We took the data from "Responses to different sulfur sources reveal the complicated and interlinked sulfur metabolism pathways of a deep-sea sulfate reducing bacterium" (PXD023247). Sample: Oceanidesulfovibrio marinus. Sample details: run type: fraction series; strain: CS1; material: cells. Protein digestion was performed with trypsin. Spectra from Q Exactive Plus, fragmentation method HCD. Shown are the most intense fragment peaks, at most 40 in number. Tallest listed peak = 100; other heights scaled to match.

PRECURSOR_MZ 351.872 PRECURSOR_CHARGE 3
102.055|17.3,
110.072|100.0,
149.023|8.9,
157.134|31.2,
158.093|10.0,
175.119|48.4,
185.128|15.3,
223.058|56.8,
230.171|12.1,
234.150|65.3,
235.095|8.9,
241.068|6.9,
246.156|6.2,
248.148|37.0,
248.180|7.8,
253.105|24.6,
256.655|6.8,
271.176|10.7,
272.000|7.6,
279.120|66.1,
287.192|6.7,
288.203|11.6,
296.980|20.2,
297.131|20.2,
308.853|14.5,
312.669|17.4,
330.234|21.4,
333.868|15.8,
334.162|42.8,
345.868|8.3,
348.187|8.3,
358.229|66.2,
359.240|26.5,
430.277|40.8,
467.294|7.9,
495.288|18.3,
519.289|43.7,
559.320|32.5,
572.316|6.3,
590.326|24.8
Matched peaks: 110.072 Imm-H | 358.229 b2 | 175.119 y1 | 430.277 y4 | 248.148 b3(2+) | 559.320 y5 | 157.134 int(AI-CO) | 359.240 y3 | 330.234 a2 | 495.288 b3 | 312.669 b4(2+) | 102.055 Imm-E | 185.128 int(AI) | 230.171 intact tag | 288.203 y2 | 271.176 y2-NH3 | 158.093 y1-NH3 | 348.187 b5(2+) | 345.868 precursor-H2O(3+) | 467.294 a3 | 287.192 b1
Proposed peptides: {"(tmt)-GAHEAAIR": "99%"}
Modified residues: a TMT 6/10/11-plex tag on the N-terminus; Monoisotopic mass: 1052.5930 Da; Intensity explained: 55%; Backbone bonds with an ion: 7 of 7; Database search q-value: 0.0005; Species: Oceanidesulfovibrio marinus; Neutral mass: 1052.594 Da